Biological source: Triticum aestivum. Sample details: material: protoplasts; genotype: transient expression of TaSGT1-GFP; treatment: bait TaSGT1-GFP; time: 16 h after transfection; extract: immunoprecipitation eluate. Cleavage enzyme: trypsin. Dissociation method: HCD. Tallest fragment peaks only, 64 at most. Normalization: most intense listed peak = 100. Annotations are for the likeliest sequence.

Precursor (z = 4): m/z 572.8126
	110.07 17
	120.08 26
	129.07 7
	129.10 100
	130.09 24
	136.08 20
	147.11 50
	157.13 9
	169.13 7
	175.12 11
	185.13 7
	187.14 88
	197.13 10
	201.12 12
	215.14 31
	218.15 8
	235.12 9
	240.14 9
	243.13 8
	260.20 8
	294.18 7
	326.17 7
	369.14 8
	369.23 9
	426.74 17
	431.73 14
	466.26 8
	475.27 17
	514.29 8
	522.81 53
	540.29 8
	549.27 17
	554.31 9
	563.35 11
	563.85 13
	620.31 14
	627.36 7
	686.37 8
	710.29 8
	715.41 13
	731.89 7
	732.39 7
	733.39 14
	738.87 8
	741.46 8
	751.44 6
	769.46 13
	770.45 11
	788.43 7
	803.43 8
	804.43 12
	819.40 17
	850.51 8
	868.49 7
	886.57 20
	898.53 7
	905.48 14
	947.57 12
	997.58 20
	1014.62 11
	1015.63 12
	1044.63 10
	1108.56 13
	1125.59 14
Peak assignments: {"147.11": "y1", "218.15": "y2", "715.41": "y7", "426.74": "y8^2", "475.27": "y9^2", "731.89": "y13^2", "788.43": "y14^2", "215.14": "b2", "129.10": "y1-18", "130.09": "y1-17", "201.12": "y2-17", "197.13": "b2-18", "326.17": "b3-17", "187.14": "a2", "110.07": "imm. H", "732.39": "y13^2 iso1"}
Best match: TIQEQLLLERDPHGNVQVAK (90%)
Chemical formula: C99H166N30O32
Calculated monoisotopic mass: 2287.2284 Da
Mass error: -3.1 ppm
Matched intensity: 42%
Bonds covered: 8 of 19